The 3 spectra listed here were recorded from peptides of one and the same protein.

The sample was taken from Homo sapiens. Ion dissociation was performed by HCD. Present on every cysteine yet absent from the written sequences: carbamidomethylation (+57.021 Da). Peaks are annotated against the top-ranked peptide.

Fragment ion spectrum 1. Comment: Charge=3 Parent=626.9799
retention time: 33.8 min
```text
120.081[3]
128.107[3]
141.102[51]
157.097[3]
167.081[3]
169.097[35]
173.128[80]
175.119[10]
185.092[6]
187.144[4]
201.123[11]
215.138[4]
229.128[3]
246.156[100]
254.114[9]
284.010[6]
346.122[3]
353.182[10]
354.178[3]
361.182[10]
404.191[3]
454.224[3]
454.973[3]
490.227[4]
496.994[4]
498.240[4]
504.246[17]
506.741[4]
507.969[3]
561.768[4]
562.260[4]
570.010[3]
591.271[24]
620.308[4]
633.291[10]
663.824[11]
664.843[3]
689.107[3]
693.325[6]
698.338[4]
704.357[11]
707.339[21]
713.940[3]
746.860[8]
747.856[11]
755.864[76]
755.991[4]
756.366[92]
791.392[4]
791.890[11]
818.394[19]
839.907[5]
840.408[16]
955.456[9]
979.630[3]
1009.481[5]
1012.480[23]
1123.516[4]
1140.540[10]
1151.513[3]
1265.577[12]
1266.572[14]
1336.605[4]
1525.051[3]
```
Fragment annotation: y1 (175.119), y2 (246.156), y3 (361.182), y4 (490.227), y5 (591.271), y6 (704.357), y7 (818.394), y8 (955.456), y9 (1012.480), y9(2+) (506.741), y10 (1140.540), y11(2+) (620.308), y12(2+) (663.824), y13(2+) (707.339), y14(2+) (755.864), y15(2+) (791.392), y16(2+) (839.907), b2 (201.123), y2-NH3 (229.128), y10-NH3 (1123.516), y10-H2O(2+) (561.768), y10-NH3(2+) (562.260), y13-H2O(2+) (698.338), y14-H2O(2+) (746.860), a2 (173.128), internal-PA-CO (141.102), internal-PS-CO (157.097), internal-PS-H2O (167.081), internal-PA (169.097), internal-PS (185.092), internal-LT-CO (187.144), internal-LT (215.138), internal-TED (346.122), internal-PAPS (353.182), y14(2+) M+1 (756.366)
Candidate: SIPAPSSVQGHNLTEDAR
Probability: 0.99
Other candidates: none

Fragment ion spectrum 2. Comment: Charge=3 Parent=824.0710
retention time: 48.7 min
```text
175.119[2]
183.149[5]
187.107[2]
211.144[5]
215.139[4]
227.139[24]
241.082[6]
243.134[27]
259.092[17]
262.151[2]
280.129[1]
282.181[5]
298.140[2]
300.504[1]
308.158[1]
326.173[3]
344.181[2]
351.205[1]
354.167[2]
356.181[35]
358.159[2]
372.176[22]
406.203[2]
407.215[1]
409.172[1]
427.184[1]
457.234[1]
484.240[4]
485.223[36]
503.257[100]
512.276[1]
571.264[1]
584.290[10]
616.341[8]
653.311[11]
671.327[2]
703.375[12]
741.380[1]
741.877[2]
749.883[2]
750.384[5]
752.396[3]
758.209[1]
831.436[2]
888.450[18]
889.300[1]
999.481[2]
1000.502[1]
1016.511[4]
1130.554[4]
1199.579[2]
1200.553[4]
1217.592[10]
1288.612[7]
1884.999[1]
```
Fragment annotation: y1 (175.119), y2 (262.151), y4 (406.203), y5 (503.257), y6 (616.341), y7 (703.375), y8 (831.436), y9 (888.450), y10 (1016.511), y11 (1130.554), y12 (1217.592), y13 (1288.612), y15(2+) (749.883), b2 (227.139), b3 (356.181), b4 (485.223), b5 (584.290), b6 (671.327), y8-H2O(2+) (407.215), y10-NH3 (999.481), y12-H2O (1199.579), y12-NH3 (1200.553), b6-H2O (653.311), internal-PL-CO (183.149), internal-VS (187.107), internal-PL (211.144), internal-LE-CO (215.139), internal-EE-H2O (241.082), internal-LE (243.134), internal-EE (259.092), internal-PLA (282.181), internal-DPL (326.173), internal-LEE-H2O (354.167), internal-EEV (358.159), internal-LEE (372.176)
Candidate: (+42.01)-ALEEVSVSDPLASNQGQSLPGSSR
Probability: 0.99
Other candidates: none

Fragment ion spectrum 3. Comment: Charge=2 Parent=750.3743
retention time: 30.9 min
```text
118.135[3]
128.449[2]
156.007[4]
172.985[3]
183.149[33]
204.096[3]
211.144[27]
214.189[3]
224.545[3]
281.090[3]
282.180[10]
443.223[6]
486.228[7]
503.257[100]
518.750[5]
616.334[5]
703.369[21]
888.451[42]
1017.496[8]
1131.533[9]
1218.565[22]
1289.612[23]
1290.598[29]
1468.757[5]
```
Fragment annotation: y5 (503.257), y6 (616.334), y7 (703.369), y9 (888.451), y10 (1017.496), y11 (1131.533), y12 (1218.565), y13 (1289.612), b2 (211.144), b3 (282.180), y5-NH3 (486.228), a2 (183.149)
Candidate: PLASNQ(+0.98)GQSLPGSSR
Probability: 0.95
Other candidates: none

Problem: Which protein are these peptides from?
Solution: RNA polymerase II elongation factor ELL3 (ELL3, Q9HB65).

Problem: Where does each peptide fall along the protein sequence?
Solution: SIPAPSSVQGHNLTEDAR (118-135), ALEEVSVSDPLASNQGQSLPGSSR (158-181), PLASNQGQSLPGSSR (167-181).

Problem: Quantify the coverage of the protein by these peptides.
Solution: Sequence coverage is 11% (42 of 397 residues).